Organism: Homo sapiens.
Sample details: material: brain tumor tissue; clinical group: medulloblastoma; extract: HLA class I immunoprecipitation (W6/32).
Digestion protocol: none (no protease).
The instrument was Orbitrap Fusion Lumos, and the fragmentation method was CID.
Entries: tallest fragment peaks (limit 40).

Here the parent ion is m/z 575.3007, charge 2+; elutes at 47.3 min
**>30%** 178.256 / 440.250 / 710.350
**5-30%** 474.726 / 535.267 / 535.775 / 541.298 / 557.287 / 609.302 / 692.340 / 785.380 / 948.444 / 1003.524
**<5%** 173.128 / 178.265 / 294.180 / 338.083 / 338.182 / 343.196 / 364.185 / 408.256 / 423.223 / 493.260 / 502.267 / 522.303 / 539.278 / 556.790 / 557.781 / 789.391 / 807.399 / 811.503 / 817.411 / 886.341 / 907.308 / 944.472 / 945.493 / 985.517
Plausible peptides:
* FGKEFTPPVQ: very high
Mods: none | Error: +0.2 ppm | Intensity explained: 71% | Bond coverage: 6 of 9 | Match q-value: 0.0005 | From protein: Hemoglobin subunit beta (HBB, P68871) | Residues: 119-128 | Species: Homo sapiens | Order not shown by the fragments: F1-G2, E4-F5, P8-V9
Ions assigned: 440.250 -> y4, 710.350 -> b6, 1003.524 -> b9, 692.340 -> b6-H2O, 541.298 -> y5, 609.302 -> b5, 985.517 -> b9-H2O, 807.399 -> b7, 343.196 -> y3, 945.493 -> y8, 493.260 -> b9-H2O 2+, 502.267 -> b9 2+, 817.411 -> y7, 294.180 -> int. PPV, 423.223 -> y4-NH3, 789.391 -> b7-H2O